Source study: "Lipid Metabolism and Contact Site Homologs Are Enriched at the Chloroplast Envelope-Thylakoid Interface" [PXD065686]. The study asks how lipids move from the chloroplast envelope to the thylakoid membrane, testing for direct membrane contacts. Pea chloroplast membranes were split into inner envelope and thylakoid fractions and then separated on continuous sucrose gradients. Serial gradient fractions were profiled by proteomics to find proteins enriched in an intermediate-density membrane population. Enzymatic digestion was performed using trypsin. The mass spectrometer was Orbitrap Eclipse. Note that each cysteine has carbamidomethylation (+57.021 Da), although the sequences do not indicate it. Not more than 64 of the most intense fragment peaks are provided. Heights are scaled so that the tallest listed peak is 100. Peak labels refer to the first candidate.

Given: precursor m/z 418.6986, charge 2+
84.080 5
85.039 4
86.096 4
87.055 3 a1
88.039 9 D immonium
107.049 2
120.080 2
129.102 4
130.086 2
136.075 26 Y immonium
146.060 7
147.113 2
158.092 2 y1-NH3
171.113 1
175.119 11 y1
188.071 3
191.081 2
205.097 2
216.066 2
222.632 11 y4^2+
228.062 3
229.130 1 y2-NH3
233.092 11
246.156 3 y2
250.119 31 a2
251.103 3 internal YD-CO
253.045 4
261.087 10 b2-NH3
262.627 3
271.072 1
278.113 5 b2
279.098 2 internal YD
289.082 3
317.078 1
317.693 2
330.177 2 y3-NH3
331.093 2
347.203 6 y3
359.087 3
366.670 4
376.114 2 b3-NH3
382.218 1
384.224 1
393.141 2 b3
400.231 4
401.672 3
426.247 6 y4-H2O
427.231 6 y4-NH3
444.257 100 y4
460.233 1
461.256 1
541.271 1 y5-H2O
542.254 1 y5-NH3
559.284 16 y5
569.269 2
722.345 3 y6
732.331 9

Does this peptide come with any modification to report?
Negative.

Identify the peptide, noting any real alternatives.
NYDPTAR - confident, 99%

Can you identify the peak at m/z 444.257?
The identity of the m/z 444.257 peak is y4: the last 4 residues (PTAR), charge 1+.

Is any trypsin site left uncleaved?
The peptide contains none.

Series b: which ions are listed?
b2 and b3.